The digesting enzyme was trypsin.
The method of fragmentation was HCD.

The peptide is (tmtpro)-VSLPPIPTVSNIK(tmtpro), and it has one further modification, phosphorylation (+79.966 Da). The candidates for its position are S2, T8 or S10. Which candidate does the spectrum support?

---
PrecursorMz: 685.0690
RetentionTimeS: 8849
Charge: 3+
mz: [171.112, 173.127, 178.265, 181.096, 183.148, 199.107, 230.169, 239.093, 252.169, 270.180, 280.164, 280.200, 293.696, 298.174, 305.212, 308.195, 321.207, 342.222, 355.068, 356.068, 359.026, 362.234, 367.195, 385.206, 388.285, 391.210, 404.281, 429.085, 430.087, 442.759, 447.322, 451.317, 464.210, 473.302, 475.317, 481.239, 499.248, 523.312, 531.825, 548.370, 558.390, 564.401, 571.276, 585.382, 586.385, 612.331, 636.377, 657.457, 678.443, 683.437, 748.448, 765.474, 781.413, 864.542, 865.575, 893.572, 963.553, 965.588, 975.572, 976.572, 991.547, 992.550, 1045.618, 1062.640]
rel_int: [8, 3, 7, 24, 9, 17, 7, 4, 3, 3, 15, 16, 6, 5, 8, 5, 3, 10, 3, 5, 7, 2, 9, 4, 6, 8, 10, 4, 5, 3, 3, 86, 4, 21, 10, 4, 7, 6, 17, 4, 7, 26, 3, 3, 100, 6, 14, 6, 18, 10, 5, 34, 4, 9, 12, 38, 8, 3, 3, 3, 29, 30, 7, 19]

The peptide is (tmtpro)-VS(ph)LPPIPTVSNIK(tmtpro); the site is S2. Checked against y7²⁺ at 531.825, b6 at 991.547 and y7 at 1062.640: S2 fits, no fit for T8. When tested against y4 at 765.474, b6 at 991.547 and y7 at 1062.640, the placement at S2 holds and the placement at S10 does not.

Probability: 99%
Fragment assignments: 586.385 -> b3-H3PO4, 451.317 -> y1, 893.572 -> b6-H3PO4, 765.474 -> y4, 992.550 -> b6+i, 991.547 -> b6, 564.401 -> y2, 181.096 -> internal PT-H2O, 473.302 -> b2-H3PO4, 1062.640 -> y7, 678.443 -> y3, 199.107 -> internal PT, 531.825 -> y7²⁺, 280.164 -> internal PTV-H2O, 404.281 -> b1, 683.437 -> b4-H3PO4, 864.542 -> y5, 171.112 -> internal PT-CO, 963.553 -> a6, 305.212 -> whole tag, 1045.618 -> y7-NH3, 499.248 -> internal PTVSN, 523.312 -> y7-NH3²⁺, 612.331 -> internal PTVSNI, 748.448 -> y4-NH3, 308.195 -> internal LPP, 298.174 -> internal PTV, 385.206 -> internal PTVS, 781.413 -> b4, 571.276 -> b2, 965.588 -> y6